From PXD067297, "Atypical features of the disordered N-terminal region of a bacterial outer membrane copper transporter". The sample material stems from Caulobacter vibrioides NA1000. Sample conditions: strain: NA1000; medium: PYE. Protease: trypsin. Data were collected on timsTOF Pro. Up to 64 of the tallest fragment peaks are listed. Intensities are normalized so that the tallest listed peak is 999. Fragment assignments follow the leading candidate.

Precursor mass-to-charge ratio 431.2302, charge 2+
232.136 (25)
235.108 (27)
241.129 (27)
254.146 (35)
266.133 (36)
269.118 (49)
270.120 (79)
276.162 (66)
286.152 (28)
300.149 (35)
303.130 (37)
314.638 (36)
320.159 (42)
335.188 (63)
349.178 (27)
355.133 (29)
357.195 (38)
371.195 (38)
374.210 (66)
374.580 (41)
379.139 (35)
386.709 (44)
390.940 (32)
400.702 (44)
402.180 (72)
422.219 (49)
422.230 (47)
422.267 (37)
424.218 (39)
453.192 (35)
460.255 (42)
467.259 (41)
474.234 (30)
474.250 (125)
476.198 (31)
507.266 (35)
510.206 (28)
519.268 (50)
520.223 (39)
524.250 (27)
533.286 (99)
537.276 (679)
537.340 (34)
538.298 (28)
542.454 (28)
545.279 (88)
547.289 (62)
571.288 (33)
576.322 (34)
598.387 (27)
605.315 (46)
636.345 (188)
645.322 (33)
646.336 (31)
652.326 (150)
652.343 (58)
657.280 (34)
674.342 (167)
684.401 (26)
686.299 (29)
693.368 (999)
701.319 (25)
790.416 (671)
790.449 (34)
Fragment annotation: 374.210 y3 | 537.276 y4 | 636.345 y5 | 693.368 y6 | 790.416 y7 | 286.152 y2-NH3 | 519.268 y4-H2O | 422.230 p-H2O++ | 235.108 internal YA | 320.159 internal GVY
Possible sequences:
1) APGVYAQR - 0.99
Monoisotopic mass: 860.4505 Da
Error: -5.3 ppm
Intensity explained: 53%
Bonds covered: 5 of 7
Protein match: TonB dependent receptor (CCNA_03615, A0A0H3CDK2)
Location: 89-96
Protein's organism: Caulobacter vibrioides
Observed mass: 860.446 Da
Termini: one end was not made by the enzyme
Residues the ladder does not order: A6-R8